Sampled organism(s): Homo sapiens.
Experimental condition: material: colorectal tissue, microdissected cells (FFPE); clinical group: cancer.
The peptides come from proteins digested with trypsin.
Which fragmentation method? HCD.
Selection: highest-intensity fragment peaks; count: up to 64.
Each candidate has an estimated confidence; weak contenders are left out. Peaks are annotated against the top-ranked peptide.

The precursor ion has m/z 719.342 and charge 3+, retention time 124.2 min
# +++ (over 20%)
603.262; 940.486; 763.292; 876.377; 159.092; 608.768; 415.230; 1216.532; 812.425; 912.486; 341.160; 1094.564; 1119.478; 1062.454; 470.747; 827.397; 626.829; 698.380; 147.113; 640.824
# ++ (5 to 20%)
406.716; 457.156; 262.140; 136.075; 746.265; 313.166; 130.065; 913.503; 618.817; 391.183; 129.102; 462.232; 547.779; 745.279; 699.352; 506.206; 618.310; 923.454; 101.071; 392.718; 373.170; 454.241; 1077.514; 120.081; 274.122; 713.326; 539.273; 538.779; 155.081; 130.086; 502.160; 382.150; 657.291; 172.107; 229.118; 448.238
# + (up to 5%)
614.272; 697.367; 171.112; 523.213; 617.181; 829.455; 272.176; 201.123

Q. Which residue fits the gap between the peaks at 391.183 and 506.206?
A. The two peaks differ by 115.023; this matches aspartate (D), residue mass 115.027.

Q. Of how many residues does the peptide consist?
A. Its length is 18 residues.

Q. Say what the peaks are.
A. [(147.113, "y1 +K"), (262.140, "y2 +D"), (391.183, "y3 +E"), (506.206, "y4 +D"), (603.262, "y5 +P"), (763.292, "y6 +C[Carbamidomethyl]"), (382.150, "y6^2"), (876.377, "y7 +L"), (1062.454, "y8 +W"), (1119.478, "y9 +G"), (1216.532, "y10 +P"), (608.768, "y10^2"), (171.112, "b2 +IG"), (698.380, "b6"), (812.425, "b7 +N"), (406.716, "b7^2"), (940.486, "b8 +Q"), (470.747, "b8^2"), (1094.564, "b10 +PG"), (547.779, "b10^2"), (640.824, "b11^2 +W"), (697.367, "b12^2 +L"), (129.102, "y1-H2O"), (130.086, "y1-NH3"), (373.170, "y3-H2O"), (745.279, "y6-H2O"), (746.265, "y6-NH3"), (523.213, "y8-NH3^2"), (923.454, "b8-NH3"), (462.232, "b8-NH3^2"), (538.779, "b10-H2O^2"), (539.273, "b10-NH3^2"), (912.486, "a8"), (155.081, "int(PG)"), (274.122, "int(LC[Carbamidomethyl])"), (341.160, "int(PGW)"), (457.156, "int(PDED)"), (502.160, "int(C[Carbamidomethyl]PDE)"), (614.272, "int(PGWLC[Carbamidomethyl])"), (101.071, "imm(Q)"), (159.092, "imm(W)")]

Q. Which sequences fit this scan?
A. IGLREENQPGWLC[Carbamidomethyl]PDEDK, 99%

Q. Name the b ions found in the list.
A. b2, b6, b7, b8, b10, b11 and b12.

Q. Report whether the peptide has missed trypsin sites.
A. Total missed: 1 (after R4).

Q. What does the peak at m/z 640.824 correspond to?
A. m/z 640.824, ion b11^2, the first 11 residues (IGLREENQPGW), charge 2+.